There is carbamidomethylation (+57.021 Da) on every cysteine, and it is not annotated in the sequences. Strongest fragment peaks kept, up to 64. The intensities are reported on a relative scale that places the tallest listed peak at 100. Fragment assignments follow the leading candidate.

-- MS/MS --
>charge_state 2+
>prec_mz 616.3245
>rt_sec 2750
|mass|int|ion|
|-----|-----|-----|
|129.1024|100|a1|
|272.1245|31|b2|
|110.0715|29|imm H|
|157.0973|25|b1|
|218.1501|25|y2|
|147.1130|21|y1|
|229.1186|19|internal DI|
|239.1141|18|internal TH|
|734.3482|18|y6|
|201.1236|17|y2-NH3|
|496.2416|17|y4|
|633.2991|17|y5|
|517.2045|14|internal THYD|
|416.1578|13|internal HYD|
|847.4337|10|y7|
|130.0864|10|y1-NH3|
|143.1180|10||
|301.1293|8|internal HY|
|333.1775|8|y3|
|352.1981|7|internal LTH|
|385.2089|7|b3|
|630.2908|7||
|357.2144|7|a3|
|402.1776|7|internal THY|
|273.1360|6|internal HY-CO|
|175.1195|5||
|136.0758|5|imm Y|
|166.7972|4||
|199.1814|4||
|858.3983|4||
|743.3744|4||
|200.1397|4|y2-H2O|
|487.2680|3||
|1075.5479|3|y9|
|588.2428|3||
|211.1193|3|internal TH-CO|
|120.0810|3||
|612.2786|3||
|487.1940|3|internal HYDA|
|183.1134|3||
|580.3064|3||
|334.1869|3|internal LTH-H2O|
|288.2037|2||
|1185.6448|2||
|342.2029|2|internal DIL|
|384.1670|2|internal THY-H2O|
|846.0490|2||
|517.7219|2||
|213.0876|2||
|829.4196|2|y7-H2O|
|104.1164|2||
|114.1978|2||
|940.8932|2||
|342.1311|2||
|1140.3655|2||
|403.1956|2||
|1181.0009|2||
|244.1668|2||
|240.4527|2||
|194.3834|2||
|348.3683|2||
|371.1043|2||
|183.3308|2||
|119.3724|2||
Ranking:
#1 (+43.01)-IDILTHYDAK (secure)
Molecular formula: C55H86N14O18
Explained intensity: 83%
Bonds covered: 9 of 9
Protein: Phosphatidylinositol 5-phosphate 4-kinase type-2 alpha (PIP4K2A, P48426)
Location: 358-367
Taxon: Homo sapiens
Observed mass: 1230.634 Da
Order taken from the database: none

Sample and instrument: Sampled organism(s): Homo sapiens. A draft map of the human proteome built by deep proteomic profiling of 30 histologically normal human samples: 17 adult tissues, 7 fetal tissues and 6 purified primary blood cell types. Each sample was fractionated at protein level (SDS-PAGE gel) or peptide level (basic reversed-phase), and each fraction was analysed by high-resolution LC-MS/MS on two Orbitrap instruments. The sample: clinical group: histologically normal; time: adult; material: CD4+ T cells; extract: basic reversed-phase peptide fractionation; method: basic reversed-phase fractionation, LTQ Orbitrap Velos; fraction: 10. The technique used to fragment the peptides was HCD.